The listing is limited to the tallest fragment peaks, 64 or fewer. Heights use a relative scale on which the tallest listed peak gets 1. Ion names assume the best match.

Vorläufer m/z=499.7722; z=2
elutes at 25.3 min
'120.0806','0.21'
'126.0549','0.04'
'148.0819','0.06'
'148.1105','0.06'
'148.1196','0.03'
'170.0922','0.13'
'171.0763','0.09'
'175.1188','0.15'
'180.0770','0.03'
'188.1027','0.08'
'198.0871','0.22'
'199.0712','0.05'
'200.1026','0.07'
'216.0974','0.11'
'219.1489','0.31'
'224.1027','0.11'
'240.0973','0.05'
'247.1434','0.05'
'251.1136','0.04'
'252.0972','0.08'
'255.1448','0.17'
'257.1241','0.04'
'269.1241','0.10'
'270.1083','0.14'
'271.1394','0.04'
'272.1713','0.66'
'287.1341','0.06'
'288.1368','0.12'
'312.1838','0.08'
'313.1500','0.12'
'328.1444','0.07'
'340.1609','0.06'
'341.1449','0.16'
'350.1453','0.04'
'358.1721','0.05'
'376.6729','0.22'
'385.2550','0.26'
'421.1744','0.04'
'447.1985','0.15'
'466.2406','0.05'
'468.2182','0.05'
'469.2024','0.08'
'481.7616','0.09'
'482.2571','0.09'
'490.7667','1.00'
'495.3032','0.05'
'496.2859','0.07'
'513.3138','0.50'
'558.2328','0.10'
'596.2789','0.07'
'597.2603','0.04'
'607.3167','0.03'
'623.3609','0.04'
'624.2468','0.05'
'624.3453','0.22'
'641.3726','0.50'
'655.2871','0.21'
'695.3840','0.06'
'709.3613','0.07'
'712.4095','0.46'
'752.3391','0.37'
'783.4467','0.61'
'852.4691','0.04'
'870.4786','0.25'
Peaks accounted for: 175.1188 [y1]; 272.1713 [y2]; 385.2550 [y3]; 513.3138 [y4]; 641.3726 [y5]; 712.4095 [y6]; 783.4467 [y7]; 870.4786 [y8]; 216.0974 [b2]; 287.1341 [b3]; 358.1721 [b4]; 255.1448 [y2-NH3]; 495.3032 [y4-H2O]; 496.2859 [y4-NH3]; 624.3453 [y5-NH3]; 695.3840 [y6-NH3]; 852.4691 [y8-H2O]; 198.0871 [b2-H2O]; 199.0712 [b2-NH3]; 269.1241 [b3-H2O]; 270.1083 [b3-NH3]; 340.1609 [b4-H2O]; 341.1449 [b4-NH3]; 468.2182 [b5-H2O]; 469.2024 [b5-NH3]; 596.2789 [b6-H2O]; 597.2603 [b6-NH3]; 709.3613 [b7-H2O]; 188.1027 [a2]; 490.7667 [precursor-H2O++]; 200.1026 [AQ internal]; 257.1241 [QQ internal]; 271.1394 [AAQ internal]
Sequence: QSAAQQLPR, 0.99
Modified residues: none
Monoisotopic mass: 997.5305 Da
Error: -0.6 ppm
Bond coverage: 8 of 8
Precursor neutral mass: 997.530 Da

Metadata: Digestion: trypsin. The experiment used Orbitrap Fusion as its mass spectrometer.